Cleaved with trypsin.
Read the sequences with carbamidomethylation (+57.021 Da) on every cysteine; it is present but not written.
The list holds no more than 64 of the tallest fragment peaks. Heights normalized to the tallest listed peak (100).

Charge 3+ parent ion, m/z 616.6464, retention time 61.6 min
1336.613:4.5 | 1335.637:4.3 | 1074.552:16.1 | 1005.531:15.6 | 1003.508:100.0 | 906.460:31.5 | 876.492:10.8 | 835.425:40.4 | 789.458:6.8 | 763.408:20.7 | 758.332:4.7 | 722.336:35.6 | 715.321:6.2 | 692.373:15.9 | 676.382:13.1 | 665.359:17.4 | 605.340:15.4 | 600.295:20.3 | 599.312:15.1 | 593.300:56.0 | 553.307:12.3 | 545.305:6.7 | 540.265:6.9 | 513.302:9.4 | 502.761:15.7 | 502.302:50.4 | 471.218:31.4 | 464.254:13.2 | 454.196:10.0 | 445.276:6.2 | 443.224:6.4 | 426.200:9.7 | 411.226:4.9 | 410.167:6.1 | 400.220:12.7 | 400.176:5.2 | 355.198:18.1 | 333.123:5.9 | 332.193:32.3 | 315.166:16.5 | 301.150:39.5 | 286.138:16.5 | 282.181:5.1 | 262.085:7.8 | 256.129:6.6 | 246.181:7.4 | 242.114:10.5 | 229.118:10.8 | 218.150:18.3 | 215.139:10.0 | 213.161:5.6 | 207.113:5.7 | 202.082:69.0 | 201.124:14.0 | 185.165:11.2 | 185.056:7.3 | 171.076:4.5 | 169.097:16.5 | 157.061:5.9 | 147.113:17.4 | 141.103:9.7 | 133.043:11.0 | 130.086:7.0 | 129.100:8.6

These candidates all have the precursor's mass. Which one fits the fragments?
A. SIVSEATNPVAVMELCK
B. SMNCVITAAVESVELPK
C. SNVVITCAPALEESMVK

Select C (SNVVITCAPALEESMVK). Matched b and y ions per candidate: 2 for A, 2 for B and 14 for C.

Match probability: 99%
Assigned peaks: 130.086: y1-NH3, 133.043: imm C(cam), 141.103: int AP-CO, 147.113: y1, 169.097: int AP, 185.056: b2-NH3, 185.165: int VI-CO, 202.082: b2, 213.161: int VI, 215.139: int IT, 246.181: y2, 262.085: int TC, 282.181: int PAL, 301.150: b3, 333.123: int TCA, 400.220: b4, 411.226: int PALE, 464.254: y4, 513.302: b5, 540.265: int PALEE, 593.300: y5, 722.336: y6, 835.425: y7, 906.460: y8, 1003.508: y9, 1074.552: y10, 1335.637: y12